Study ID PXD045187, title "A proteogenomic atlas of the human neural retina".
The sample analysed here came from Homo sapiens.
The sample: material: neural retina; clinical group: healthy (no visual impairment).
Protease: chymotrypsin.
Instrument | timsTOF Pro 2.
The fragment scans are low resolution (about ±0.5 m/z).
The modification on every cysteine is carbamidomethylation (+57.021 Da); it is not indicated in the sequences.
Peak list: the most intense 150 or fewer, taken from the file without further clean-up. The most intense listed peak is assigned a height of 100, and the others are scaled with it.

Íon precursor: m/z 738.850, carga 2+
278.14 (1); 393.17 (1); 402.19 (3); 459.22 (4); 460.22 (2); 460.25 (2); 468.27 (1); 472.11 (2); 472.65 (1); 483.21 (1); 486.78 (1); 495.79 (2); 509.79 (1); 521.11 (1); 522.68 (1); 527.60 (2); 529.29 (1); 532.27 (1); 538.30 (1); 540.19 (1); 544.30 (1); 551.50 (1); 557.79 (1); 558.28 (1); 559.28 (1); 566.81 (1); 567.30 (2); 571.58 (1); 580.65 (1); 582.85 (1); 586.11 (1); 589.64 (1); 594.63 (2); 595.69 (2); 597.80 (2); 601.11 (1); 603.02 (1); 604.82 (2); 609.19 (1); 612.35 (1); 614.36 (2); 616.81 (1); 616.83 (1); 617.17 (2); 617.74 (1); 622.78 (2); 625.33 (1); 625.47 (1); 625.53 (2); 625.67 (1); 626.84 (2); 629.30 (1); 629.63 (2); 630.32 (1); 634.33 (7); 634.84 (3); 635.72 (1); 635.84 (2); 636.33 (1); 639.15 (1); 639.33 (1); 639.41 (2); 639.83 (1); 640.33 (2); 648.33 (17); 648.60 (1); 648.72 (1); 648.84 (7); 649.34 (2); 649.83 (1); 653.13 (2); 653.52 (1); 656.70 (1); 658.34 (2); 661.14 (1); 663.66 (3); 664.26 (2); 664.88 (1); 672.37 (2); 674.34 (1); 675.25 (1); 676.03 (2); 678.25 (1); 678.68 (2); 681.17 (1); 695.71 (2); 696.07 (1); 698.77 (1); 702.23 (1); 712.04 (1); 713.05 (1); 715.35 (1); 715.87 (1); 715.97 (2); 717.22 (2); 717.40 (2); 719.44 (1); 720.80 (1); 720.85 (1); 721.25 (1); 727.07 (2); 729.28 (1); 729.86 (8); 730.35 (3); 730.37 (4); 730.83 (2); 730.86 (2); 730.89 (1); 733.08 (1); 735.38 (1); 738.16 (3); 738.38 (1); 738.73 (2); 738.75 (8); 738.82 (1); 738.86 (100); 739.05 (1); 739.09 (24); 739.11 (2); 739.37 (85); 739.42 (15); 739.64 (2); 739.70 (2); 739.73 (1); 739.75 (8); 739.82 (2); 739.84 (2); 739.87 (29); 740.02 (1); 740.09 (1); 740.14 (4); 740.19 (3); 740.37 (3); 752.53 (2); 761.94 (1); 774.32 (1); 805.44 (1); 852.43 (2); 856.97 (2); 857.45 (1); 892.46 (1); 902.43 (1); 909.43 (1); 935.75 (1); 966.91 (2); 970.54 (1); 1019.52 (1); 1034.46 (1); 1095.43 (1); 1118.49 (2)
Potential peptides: {"EKTTRTSDVGGYY": "99%"}
Modified residues: none
Matched intensity: 7%
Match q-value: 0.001
Protein match: Microtubule-associated protein 1B (MAP1B, P46821)
Organism: Homo sapiens
Residues whose order the peaks leave open: E1-T3, T4-T6, S7-D8, G11-Y12
Explained peaks:
- y3, 402.19
- y4, 459.22
- y5, 558.28
- y10, 1118.49
- b6, 717.40
- b12(2+), 648.33
- b8-NH3, 902.43
- prec-H2O(2+), 729.86